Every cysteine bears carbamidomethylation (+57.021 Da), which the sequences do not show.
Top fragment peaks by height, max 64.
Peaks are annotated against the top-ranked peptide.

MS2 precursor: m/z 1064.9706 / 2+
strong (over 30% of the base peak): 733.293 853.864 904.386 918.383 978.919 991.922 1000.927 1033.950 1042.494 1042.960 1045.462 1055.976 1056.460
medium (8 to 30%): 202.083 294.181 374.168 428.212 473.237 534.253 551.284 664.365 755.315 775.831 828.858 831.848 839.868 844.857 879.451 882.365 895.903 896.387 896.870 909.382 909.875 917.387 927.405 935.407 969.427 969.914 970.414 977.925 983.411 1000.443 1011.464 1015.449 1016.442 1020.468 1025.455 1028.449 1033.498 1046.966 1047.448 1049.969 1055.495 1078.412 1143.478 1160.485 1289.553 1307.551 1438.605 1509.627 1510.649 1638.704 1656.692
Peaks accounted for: 294.18 (y2); 374.17 (b4); 473.24 (b5); 534.25 (y4-17); 551.28 (y4); 664.37 (y5); 755.32 (y12^2); 828.86 (y13^2); 879.45 (y7); 935.41 (y15^2); 969.91 (y16-18^2); 970.41 (y16-17^2); 978.92 (y16^2); 1055.98 (parent-18^2); 1056.46 (parent-17^2); 1143.48 (y9-17); 1160.49 (y9); 1289.55 (y10-18); 1307.55 (y10); 1438.61 (y11); 1509.63 (y12); 1638.70 (y13-18); 1656.69 (y13)
Sequence: ATSNVFAMFDQSQIQEFK + a calcium ion in place of two protons (+37.947 Da) (site open) (0.90)

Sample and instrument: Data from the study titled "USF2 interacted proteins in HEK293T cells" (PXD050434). The biological material was derived from Homo sapiens. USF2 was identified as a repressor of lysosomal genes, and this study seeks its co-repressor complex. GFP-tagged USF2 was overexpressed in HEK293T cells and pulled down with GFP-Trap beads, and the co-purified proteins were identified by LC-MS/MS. Proteolysis was carried out with trypsin. Instrument: Orbitrap Exploris 240, HCD.